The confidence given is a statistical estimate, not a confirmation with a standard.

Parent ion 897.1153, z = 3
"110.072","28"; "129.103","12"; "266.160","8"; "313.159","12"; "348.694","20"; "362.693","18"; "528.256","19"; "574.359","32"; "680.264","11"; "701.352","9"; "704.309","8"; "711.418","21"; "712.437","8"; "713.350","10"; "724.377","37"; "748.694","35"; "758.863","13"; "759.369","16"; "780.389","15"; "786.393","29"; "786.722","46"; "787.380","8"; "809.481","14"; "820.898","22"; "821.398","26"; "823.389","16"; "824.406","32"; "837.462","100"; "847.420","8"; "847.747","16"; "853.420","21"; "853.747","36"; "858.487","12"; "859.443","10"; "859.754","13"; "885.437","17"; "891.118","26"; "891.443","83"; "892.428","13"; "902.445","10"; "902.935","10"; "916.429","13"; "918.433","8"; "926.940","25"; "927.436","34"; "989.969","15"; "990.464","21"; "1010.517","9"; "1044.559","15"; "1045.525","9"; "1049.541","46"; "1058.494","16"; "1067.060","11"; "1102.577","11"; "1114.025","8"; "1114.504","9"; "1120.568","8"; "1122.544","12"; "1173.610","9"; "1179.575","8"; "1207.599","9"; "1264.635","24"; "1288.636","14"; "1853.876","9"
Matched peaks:
574.359: y5+
711.418: y6+
858.487: y7+
1044.559: y8+
1173.610: y9+
1288.636: y10+
713.350: y11++
820.898: y14++
926.940: y16++
528.256: b4+
313.159: b5++
724.377: b6+
362.693: b6++
837.462: b7+
1049.541: b9+
1120.568: b10+
1264.635: b12+
701.352: b13++
758.863: b14++
823.389: b15++
916.429: b16++
989.969: b17++
1058.494: b18++
1122.544: b19++
918.433: y16-NH3++
1102.577: b10-H2O+
1114.025: b19-NH3++
891.118: parent-H2O+++
891.443: parent-NH3+++
110.072: immonium H
759.369: b14++ 13C
821.398: y14++ 13C
927.436: y16++ 13C
990.464: b17++ 13C
Possible identities: {"QERNPVIPDASGHDEWFHKLNSL": "secure"}
Precursor mass error: +7.3 ppm; Explained intensity: 63%; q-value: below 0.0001; From protein: Uncharacterized protein (DEACI_1915, A0A8S0WY30); Organism: Acididesulfobacillus acetoxydans

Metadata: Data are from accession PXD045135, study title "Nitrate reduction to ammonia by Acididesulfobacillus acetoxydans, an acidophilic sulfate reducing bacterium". The sample under study is from Acididesulfobacillus acetoxydans. Recorded for this sample: strain: DSM 29876; material: cells; medium: anoxic basal medium with glycerol and yeast extract; time: mid-exponential phase; treatment: sulfate as electron acceptor (20 mM sulfate). Cleaved with trypsin. Data were collected with HCD fragmentation on Orbitrap Exploris 480.